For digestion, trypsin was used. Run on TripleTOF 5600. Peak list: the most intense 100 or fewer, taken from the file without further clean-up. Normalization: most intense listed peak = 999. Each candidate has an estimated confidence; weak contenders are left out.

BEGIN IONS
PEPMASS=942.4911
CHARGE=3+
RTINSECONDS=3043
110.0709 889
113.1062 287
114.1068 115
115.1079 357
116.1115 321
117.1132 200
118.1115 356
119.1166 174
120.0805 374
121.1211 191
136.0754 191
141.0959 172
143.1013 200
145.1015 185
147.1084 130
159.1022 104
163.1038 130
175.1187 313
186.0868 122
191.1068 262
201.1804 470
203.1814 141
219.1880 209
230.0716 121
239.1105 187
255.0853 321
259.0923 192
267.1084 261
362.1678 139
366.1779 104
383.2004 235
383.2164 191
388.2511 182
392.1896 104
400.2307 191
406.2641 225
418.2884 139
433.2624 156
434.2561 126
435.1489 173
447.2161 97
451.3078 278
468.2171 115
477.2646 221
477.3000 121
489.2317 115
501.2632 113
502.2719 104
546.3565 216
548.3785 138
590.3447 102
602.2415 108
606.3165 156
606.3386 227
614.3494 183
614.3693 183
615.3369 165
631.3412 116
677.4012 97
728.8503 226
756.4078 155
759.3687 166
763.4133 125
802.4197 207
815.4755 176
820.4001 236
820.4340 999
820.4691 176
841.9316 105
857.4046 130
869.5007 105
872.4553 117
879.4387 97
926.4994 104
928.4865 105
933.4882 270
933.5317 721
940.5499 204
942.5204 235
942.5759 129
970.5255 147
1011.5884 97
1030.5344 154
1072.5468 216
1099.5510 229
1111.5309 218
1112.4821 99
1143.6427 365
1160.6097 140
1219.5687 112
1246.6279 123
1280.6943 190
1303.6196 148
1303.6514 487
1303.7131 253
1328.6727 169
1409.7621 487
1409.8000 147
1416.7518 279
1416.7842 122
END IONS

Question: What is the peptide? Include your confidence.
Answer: {"[iTRAQ8plex]-TAEVDLPLHEIGFELQDLTPQR": "99%"}

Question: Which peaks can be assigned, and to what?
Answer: b5 (820.4340), immonium H (110.0709), b6 (933.5317), b10 (1409.7621), y11 (1303.6514), b8 (1143.6427), tag reporter (115.1079), tag reporter (118.1115), tag reporter (116.1115), y1 (175.1187), tag reporter (113.1062), y12 (1416.7518), y3-NH3 (383.2004), b3 (606.3386), b1 (406.2641), y8-NH3++ (477.2646), b5-H2O (802.4197), tag reporter (117.1132), tag reporter (121.1211), y3 (400.2307), b9 (1280.6943), y5 (614.3693), tag reporter (119.1166), y8 (970.5255), y10 (1246.6279), b2 (477.3000), tag reporter (114.1068), b14++ (928.4865), y14++ (841.9316)

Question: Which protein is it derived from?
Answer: Thioesterase domain-containing protein (Ahy_B04g073243, A0A444ZQ12), residues 16 to 37; the same sequence is also encoded elsewhere (other genes: 1).